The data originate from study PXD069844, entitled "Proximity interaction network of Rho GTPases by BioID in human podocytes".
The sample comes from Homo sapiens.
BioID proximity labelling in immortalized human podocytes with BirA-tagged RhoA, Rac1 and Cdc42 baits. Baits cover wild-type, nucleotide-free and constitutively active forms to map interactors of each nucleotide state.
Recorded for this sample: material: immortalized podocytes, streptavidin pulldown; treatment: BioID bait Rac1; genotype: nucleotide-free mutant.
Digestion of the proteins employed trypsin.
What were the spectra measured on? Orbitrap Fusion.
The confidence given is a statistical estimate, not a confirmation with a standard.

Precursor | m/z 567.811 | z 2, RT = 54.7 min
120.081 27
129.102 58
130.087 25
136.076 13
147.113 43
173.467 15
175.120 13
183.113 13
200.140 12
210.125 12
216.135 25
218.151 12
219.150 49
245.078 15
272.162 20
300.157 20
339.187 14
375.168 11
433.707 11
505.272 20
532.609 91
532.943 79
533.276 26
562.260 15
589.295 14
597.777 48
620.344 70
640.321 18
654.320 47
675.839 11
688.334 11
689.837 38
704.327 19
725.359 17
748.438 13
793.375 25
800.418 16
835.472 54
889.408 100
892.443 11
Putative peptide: [Formyl]-TGISKPYNVK, 35%
Marked peaks:
147.113: y1 +K
620.344: y5
748.438: y6 +K
835.472: y7 +S
300.157: b3 +[Formyl]-TGI
129.102: y1-18
130.087: y1-17
272.162: a3
375.168: PYN internal
136.076: immonium Y